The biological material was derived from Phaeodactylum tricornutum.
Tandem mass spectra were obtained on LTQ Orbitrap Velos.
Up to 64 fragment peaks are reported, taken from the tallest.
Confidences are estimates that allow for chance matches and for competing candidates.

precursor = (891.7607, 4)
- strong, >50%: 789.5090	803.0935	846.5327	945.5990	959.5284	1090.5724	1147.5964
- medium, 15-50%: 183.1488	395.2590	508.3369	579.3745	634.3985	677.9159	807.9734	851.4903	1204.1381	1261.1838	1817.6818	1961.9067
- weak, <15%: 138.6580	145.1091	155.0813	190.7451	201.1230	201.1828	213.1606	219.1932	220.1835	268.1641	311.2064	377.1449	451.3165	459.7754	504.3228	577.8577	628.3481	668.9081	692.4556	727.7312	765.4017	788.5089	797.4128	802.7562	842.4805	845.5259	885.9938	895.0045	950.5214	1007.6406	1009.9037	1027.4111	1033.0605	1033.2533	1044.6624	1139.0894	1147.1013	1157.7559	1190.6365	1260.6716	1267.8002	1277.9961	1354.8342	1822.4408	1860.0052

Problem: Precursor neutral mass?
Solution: It comes to 3563.014 Da, via (m/z − 1.00728) × 4.

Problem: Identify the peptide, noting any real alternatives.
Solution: [iTRAQ8plex]-NK[iTRAQ8plex]GVFISPYSSEFDNILVVGPIAGK[iTRAQ8plex]
Match probability: 99%
Lower-ranked matches: none

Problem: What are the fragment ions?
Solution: internal-GP = 155.0813, internal-IS = 201.1230, internal-LV = 213.1606, internal-GPI = 268.1641, internal-FDN = 377.1449, y5 2+ = 395.2590, y1 = 451.3165, b4 2+ = 504.3228, y2 = 508.3369, b5 2+ = 577.8577, y3 = 579.3745, b6 2+ = 634.3985, b7-H2O 2+ = 668.9081, b7 2+ = 677.9159, y4 = 692.4556, y5 = 789.5090, b9 2+ = 807.9734, b10-H2O 2+ = 842.4805, y6 = 846.5327, b10 2+ = 851.4903, b11-H2O 2+ = 885.9938, b11 2+ = 895.0045, y7 = 945.5990, b12-H2O 2+ = 950.5214, b12 2+ = 959.5284, b4 = 1007.6406, b13 2+ = 1033.0605, y8 = 1044.6624, b14 2+ = 1090.5724, b15-NH3 2+ = 1139.0894, b15 2+ = 1147.5964, y9 = 1157.7559, b16 2+ = 1204.1381, b17 2+ = 1260.6716, b17 2+ iso1 = 1261.1838, b6 = 1267.8002, b7 = 1354.8342

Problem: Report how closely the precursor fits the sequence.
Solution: Against the calculated m/z of 891.7615, the error is -0.9 ppm.